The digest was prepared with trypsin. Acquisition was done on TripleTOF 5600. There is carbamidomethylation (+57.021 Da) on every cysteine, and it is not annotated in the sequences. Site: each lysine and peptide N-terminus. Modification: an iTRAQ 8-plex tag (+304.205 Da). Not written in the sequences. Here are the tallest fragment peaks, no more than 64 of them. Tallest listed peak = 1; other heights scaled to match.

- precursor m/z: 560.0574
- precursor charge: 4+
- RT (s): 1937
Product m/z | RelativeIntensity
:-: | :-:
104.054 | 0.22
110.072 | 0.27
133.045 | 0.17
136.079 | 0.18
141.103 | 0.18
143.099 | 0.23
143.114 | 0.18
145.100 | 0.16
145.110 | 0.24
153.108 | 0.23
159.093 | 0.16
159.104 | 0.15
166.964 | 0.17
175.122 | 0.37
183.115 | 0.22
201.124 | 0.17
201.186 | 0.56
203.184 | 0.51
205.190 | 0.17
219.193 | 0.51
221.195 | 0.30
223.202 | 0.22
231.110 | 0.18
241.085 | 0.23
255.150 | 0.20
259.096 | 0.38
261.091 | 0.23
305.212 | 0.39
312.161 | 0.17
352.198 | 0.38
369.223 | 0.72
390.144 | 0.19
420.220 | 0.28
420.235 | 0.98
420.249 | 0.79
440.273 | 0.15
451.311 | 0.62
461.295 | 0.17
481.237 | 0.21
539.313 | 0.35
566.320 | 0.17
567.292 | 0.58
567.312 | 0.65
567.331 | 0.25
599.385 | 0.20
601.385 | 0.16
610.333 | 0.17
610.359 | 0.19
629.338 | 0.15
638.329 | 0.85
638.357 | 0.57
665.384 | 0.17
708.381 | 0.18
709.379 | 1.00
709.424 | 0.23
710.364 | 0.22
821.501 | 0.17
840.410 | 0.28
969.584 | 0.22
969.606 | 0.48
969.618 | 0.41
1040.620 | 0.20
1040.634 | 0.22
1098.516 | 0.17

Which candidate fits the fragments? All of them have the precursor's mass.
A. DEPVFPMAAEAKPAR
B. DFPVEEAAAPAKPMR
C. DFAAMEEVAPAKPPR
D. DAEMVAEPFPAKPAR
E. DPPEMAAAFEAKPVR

Final answer: C, DFAAMEEVAPAKPPR.

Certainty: almost certain
Peak assignments: 709.379 b4; 420.235 b1; 369.223 y3; 567.312 b2; 638.357 b3; 969.618 y6; 305.212 intact tag; 352.198 y3-NH3; 539.313 a2; 840.410 b5; 1040.634 y7; 104.054 Imm-M; 255.150 y2-NH3; 610.359 a3; 1098.516 b7